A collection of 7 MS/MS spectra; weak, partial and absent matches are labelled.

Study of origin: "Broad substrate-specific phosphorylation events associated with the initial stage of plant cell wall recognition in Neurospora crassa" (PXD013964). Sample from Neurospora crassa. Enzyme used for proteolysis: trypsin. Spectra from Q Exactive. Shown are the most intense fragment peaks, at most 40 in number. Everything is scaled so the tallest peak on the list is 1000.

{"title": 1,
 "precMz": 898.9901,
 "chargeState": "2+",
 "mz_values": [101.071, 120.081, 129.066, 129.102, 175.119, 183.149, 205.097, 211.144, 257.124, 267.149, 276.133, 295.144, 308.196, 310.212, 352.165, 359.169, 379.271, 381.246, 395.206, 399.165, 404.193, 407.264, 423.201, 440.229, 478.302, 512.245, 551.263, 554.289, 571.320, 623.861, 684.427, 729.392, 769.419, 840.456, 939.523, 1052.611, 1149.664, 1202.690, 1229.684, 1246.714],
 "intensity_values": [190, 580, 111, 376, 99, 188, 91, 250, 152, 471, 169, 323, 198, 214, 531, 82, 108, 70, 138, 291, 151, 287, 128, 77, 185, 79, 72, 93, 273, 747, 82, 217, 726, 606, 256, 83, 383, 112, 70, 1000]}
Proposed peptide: FFGAQPPLVAPTPPTTR
Confidence in the match: 99%
Mods: none
Molecular formula: C85H129N21O22
Explained intensity: 85%
Order taken from the database: P11-T12, P13-T16
Peak assignments:
- Q immonium, 101.071
- F immonium, 120.081
- internal GA, 129.066
- y1, 175.119
- internal PL-CO, 183.149
- internal FG, 205.097
- internal PL, 211.144
- internal GAQ, 257.124
- a2, 267.149
- internal FGA, 276.133
- b2, 295.144
- internal PPL, 308.196
- internal PLV, 310.212
- b3, 352.165
- a4, 395.206
- internal FGAQ, 404.193
- internal PPLV, 407.264
- b4, 423.201
- internal PPLVA, 478.302
- b5, 551.263
- y5-NH3, 554.289
- y5, 571.320
- y12(2+), 623.861
- y7, 769.419
- y8, 840.456
- y9, 939.523
- y10, 1052.611
- y11, 1149.664
- y12-NH3, 1229.684
- y12, 1246.714

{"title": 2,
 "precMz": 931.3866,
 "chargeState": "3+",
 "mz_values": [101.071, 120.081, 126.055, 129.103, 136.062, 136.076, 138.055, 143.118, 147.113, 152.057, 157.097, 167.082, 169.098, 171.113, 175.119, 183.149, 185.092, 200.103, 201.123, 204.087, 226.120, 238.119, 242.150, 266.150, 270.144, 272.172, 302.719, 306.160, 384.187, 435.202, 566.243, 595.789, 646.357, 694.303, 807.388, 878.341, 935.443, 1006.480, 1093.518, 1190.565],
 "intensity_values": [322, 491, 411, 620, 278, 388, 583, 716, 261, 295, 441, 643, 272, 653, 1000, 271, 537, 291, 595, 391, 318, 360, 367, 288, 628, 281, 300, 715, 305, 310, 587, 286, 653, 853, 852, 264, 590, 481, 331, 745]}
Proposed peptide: GILS[Phospho]AS[Phospho]PPATTSDEDPSAQLQMEMR
Confidence in the match: 25%
Next best: GILSAS[Phospho]PPATTS[Phospho]DEDPSAQLQMEMR (20%); GILSAS[Phospho]PPAT[Phospho]TSDEDPSAQLQMEMR (15%); GILSAS[Phospho]PPATT[Phospho]SDEDPSAQLQMEMR (15%)
Peak assignments for the first candidate:
- Q immonium, 101.071
- a2, 143.118
- internal PS-CO, 157.097
- internal PS-H2O, 167.082
- internal PA, 169.098
- b2, 171.113
- y1, 175.119
- internal PS, 185.092
- internal AQ, 200.103
- internal QL, 242.150
- internal PPA, 266.150
- internal PAT, 270.144
- y2, 306.160
- internal PSAQ, 384.187
- y3, 435.202
- y4, 566.243
- y10(2+), 595.789
- y5, 694.303
- y6, 807.388
- y7, 935.443
- y8, 1006.480
- y9, 1093.518
- y10, 1190.565

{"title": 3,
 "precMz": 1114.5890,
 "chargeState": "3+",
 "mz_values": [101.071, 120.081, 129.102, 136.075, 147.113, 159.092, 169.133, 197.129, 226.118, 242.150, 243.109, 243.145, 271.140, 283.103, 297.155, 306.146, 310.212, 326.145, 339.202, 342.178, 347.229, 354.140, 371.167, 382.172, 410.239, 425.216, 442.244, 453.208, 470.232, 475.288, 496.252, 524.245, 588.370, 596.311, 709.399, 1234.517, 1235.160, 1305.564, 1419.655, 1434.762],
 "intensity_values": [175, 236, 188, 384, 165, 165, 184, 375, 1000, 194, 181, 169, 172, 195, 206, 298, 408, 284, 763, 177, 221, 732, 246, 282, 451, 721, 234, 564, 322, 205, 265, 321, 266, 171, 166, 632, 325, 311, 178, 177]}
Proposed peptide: AGAGNVAAYVPVILQSMHQGGNTQYLLLQSIK
Confidence in the match: 60%
Peak assignments:
- a2, 101.071
- y1-H2O, 129.102
- Y immonium, 136.075
- y1, 147.113
- internal VAA, 242.150
- internal AGN, 243.109
- internal GNV, 271.140
- internal AAY, 306.146
- internal PVI, 310.212
- internal AGNV, 342.178
- y3, 347.229
- b5-NH3, 354.140
- b5, 371.167
- a6, 442.244
- b6-NH3, 453.208
- b6, 470.232
- y4, 475.288
- b7-NH3, 524.245
- y5, 588.370

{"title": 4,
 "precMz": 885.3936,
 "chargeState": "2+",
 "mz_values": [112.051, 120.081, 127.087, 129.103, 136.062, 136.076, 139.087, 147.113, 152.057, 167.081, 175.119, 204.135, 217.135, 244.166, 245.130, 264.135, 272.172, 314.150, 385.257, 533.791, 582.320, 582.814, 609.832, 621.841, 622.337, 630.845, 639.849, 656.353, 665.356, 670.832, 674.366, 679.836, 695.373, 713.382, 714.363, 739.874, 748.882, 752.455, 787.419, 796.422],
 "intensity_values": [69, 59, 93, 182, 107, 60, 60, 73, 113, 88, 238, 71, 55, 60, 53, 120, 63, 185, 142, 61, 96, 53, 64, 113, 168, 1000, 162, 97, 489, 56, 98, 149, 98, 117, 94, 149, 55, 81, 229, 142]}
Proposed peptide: FPS[Phospho]PPSSAS[Phospho]PNRPLR
Confidence in the match: 55%
Next best: FPS[Phospho]PPS[Phospho]SASPNRPLR (25%); FPS[Phospho]PPSS[Phospho]ASPNRPLR (20%)
Peak assignments for the first candidate:
- F immonium, 120.081
- y1, 175.119
- a2, 217.135
- b2, 245.130
- b3-H3PO4, 314.150
- y3, 385.257
- y10-H3PO4(2+), 533.791
- y11-H3PO4(2+), 582.320
- y12-H3PO4(2+), 630.845
- y12-H2O(2+), 670.832
- y12(2+), 679.836
- y6, 752.455

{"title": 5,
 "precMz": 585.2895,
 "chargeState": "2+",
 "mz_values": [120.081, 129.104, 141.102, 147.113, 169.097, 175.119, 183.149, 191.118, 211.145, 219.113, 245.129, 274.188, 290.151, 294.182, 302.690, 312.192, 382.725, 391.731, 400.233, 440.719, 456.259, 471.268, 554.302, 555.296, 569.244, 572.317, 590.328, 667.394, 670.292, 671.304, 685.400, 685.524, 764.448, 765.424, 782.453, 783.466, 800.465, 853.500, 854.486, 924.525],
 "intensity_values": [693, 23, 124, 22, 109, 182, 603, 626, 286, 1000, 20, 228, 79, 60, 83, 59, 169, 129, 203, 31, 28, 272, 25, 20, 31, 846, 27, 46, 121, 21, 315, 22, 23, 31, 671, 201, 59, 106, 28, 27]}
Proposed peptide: FAAPLTAGS[Phospho]VR
Confidence in the match: 99%
Mods: phosphorylation on S9
Molecular formula: C49H81N14O17P
Explained intensity: 88%
Order taken from the database: F1-A2, P4-L5, A7-S9
Peak assignments:
- F immonium, 120.081
- internal AP-CO, 141.102
- internal AP, 169.097
- y1, 175.119
- internal PL-CO, 183.149
- a2, 191.118
- internal PL, 211.145
- b2, 219.113
- y2, 274.188
- b3, 290.151
- internal PLT-H2O, 294.182
- internal PLT, 312.192
- y8-H3PO4(2+), 391.731
- y4-H3PO4, 400.233
- y8(2+), 440.719
- y5-H3PO4, 471.268
- y5, 569.244
- y6-H3PO4, 572.317
- y6, 670.292
- y7-H3PO4, 685.400
- y8-H3PO4, 782.453
- y10-H3PO4, 924.525

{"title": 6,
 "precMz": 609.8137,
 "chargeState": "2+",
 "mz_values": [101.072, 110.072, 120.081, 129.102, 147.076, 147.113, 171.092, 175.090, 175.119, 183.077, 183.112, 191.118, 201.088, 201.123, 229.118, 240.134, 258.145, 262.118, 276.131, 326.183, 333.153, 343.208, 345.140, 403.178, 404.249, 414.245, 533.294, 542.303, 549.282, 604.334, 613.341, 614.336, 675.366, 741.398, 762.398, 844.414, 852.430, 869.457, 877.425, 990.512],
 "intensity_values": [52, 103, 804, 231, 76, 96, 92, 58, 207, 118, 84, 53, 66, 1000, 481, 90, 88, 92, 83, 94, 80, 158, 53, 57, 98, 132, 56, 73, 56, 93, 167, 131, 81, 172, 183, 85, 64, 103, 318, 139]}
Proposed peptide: DLLDSAAEKEK
Confidence in the match: 99%
Mods: none
Molecular formula: C51H87N13O21
Explained intensity: 49%
Order taken from the database: D1-L2, K9-E10
Peak assignments:
- y1-H2O, 129.102
- y1, 147.113
- internal AE-H2O, 183.077
- internal AE, 201.088
- a2, 201.123
- b2, 229.118
- y2-H2O, 258.145
- internal DSAA, 345.140
- y3, 404.249
- y4, 533.294
- y5, 604.334
- y6, 675.366
- y7, 762.398
- y8, 877.425
- y9, 990.512

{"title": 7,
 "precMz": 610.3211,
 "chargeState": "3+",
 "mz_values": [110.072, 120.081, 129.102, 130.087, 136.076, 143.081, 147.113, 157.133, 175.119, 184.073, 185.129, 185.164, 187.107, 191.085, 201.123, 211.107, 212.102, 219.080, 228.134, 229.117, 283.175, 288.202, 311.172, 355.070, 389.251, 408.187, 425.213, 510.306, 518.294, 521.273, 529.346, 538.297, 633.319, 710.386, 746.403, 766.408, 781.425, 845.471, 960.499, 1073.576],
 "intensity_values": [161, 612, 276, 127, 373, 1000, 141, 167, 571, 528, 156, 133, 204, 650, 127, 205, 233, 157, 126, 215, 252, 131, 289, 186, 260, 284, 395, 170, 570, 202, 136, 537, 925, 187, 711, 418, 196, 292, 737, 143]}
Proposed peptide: SMPGGVNLLDVIDETIR
Confidence in the match: 99%
Mods: none
Molecular formula: C78H133N21O27S
Explained intensity: 50%
Order taken from the database: S1-M2, P3-L8
Peak assignments:
- y1, 175.119
- a2, 191.085
- internal PGG, 212.102
- b2, 219.080
- y2, 288.202
- internal PGGV, 311.172
- y3, 389.251
- internal PGGVN, 425.213
- y4, 518.294
- internal PGGVNL, 538.297
- y5, 633.319
- y6, 746.403
- y7, 845.471
- y8, 960.499
- y9, 1073.576